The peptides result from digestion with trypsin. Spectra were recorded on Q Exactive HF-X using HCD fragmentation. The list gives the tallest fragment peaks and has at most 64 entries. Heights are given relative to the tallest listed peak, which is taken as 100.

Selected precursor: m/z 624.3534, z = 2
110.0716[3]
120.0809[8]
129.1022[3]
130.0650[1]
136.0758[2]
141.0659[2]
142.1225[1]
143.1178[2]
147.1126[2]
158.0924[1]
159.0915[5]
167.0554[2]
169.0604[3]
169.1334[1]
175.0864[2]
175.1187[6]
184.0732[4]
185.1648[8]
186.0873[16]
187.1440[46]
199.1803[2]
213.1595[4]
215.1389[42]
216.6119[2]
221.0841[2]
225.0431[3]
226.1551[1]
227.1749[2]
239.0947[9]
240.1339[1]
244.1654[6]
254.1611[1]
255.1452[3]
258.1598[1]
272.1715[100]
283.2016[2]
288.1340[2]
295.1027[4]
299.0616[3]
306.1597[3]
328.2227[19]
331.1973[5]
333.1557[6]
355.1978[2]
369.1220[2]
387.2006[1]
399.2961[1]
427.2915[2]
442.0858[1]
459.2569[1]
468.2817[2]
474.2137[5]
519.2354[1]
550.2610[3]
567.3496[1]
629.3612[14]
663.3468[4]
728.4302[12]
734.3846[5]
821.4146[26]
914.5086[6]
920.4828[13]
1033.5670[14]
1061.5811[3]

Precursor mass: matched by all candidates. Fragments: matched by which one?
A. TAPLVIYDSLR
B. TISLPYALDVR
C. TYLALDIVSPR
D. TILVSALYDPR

The answer is TILVSALYDPR, option D.

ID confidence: secure, 99%
Peak identities: 175.1187 = y1+, 272.1715 = y2+, 387.2006 = y3+, 550.2610 = y4+, 663.3468 = y5+, 734.3846 = y6+, 821.4146 = y7+, 920.4828 = y8+, 1033.5670 = y9+, 215.1389 = b2+, 328.2227 = b3+, 427.2915 = b4+, 158.0924 = y1-NH3+, 254.1611 = y2-H2O+, 255.1452 = y2-NH3+, 567.3496 = b6-H2O+, 187.1440 = a2+, 399.2961 = a4+, 185.1648 = int LV-CO, 199.1803 = int IL-CO, 213.1595 = int LV, 227.1749 = int IL, 136.0758 = Y immonium
Looks chimeric with: ANFWVGLQSPK (2+, m/z 623.83): 147.1126 = y1+, 186.0873 = b2+, 244.1654 = y2+, 331.1973 = y3+, 333.1557 = b3+, 459.2569 = y4+, 519.2354 = b4+, 629.3612 = y6+, 728.4302 = y7+, 914.5086 = y8+, 1061.5811 = y9+